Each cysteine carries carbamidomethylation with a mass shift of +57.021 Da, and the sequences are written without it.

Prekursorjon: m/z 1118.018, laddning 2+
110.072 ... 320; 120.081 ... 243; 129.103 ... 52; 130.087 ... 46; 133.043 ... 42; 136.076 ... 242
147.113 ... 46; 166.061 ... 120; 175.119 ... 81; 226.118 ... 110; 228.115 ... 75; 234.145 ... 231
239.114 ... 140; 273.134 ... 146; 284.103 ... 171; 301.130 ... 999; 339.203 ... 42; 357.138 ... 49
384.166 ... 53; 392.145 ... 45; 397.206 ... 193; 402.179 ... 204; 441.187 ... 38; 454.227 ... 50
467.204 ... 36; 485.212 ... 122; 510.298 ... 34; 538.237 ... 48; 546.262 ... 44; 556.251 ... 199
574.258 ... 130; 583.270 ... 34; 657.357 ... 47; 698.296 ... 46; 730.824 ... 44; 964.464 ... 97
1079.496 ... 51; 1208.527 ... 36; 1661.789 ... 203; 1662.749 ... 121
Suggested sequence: YHTTAPQLDEDGSYFLYSK
P(correct): 99%
Next best: n/a
PTMs: none; Formula: C102H143N23O34; Theoretical neutral mass: 2234.0168 Da; Explained intensity: 83%; Cleavages seen: 11 of 18
Identified fragments:
147.113,y1
234.145,y2
397.206,y3
510.298,y4
657.357,y5
964.464,y8
1079.496,y9
1208.527,y10
1661.789,y14
301.130,b2
402.179,b3
574.258,b5
129.103,y1-H2O
130.087,y1-NH3
384.166,b3-H2O
485.212,b4-H2O
556.251,b5-H2O
273.134,a2
546.262,a5
226.118,int PQ
239.114,int HT
339.203,int PQL
454.227,int PQLD
583.270,int PQLDE
698.296,int PQLDED
110.072,immonium H
120.081,immonium F
136.076,immonium Y

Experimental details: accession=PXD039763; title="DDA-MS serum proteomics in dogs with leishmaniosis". Sample species: Canis lupus familiaris. Sample conditions: material: serum; extract: SCX elution 100 mM NH4HCO3. Cleaved with trypsin. Data were collected on Q Exactive.